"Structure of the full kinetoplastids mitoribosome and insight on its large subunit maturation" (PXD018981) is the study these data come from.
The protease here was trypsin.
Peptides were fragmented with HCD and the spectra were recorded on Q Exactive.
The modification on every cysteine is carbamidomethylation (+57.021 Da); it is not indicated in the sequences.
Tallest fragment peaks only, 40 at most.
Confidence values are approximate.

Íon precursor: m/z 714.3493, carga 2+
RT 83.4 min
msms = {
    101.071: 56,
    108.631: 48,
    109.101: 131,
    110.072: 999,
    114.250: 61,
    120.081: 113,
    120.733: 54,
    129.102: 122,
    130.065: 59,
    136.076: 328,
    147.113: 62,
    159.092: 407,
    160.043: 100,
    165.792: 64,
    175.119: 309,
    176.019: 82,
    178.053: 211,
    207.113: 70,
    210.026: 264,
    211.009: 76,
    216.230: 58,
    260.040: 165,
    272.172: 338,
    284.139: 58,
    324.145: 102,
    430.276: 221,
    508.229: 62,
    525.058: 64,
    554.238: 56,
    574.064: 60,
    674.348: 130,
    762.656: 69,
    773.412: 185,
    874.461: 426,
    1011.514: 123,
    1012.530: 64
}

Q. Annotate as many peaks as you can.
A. 175.119 is y1 +R; 430.276 is y4 +AAL; 674.348 is y6 +ED; 773.412 is y7 +V; 874.461 is y8 +T; 1011.514 is y9 +H; 554.238 is b4; 324.145 is internal WH; 110.072 is imm(H); 159.092 is imm(W)

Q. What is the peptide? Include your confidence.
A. ETWHTVEDAALR
Certainty: near certain, 99%

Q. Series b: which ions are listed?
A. b4.

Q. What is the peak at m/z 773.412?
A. The peak at m/z 773.412 is assigned to y7, which represents the last 7 residues (VEDAALR), charge 1+.